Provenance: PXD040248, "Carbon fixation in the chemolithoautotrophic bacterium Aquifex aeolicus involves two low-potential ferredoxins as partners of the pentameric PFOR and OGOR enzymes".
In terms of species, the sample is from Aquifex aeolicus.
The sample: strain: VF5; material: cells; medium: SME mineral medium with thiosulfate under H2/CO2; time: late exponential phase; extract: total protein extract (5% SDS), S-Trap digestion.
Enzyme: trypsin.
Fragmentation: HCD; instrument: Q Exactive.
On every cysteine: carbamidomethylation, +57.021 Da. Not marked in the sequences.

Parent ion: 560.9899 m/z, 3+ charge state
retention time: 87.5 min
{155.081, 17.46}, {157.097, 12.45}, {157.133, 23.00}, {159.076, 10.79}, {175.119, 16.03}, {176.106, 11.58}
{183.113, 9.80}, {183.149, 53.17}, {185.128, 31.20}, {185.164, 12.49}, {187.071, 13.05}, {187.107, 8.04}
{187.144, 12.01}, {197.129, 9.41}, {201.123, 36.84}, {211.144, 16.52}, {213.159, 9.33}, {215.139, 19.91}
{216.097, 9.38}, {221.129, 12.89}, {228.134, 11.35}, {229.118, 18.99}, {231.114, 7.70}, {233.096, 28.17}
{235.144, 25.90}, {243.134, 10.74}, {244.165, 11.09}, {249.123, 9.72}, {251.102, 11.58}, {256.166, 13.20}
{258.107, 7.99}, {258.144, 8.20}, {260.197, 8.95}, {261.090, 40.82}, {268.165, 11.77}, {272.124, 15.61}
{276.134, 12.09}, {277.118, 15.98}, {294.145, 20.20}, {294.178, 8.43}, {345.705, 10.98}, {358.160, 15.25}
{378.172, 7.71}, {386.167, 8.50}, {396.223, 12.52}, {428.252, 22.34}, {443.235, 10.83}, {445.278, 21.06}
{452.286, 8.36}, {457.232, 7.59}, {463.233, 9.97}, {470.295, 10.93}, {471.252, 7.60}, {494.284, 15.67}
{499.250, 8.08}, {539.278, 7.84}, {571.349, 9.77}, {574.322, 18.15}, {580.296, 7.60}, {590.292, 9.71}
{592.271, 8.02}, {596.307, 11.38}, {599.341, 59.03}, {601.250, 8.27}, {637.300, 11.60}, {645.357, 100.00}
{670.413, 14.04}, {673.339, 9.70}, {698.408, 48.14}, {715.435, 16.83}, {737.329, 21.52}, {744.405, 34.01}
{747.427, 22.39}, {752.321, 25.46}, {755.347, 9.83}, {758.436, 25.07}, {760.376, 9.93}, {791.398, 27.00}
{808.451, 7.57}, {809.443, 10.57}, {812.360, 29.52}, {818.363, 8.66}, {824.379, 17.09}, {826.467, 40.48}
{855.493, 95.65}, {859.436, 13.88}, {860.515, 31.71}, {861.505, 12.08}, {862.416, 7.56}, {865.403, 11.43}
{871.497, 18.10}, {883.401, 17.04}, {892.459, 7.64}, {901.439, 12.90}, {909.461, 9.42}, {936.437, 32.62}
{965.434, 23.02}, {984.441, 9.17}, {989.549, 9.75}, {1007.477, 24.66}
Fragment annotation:
| m/z | ion |
|---|---|
| 260.197 | y2 +IK |
| 445.278 | y4 +AN |
| 574.322 | y5 +E |
| 645.357 | y6 +A |
| 758.436 | y7 +I |
| 855.493 | y8 +P |
| 428.252 | y8 2+ |
| 470.295 | b4 |
| 599.341 | b5 +E |
| 698.408 | b6 +V |
| 826.467 | b7 +Q |
| 452.286 | b4-H2O |
| 808.451 | b7-H2O |
| 809.443 | b7-NH3 |
| 571.349 | a5 |
| 670.413 | a6 |
| 272.124 | internal-AEA |
| 358.160 | internal-VEE |
| 386.167 | internal-AEAN |
| 457.232 | internal-VEEV |
| 596.307 | internal-PIAEAN |
Best match: KIVEEVQPIAEANIK
Confidence in the match: 99%
Modified residues: none | Calculated mass: 1679.9458 Da | Mass error: +1.2 ppm | Share of listed intensity explained: 31% | Bond coverage: 9 of 14 | Precursor neutral mass: 1679.948 Da | Residues the ladder does not order: K1-E4, A12-N13, I14-K15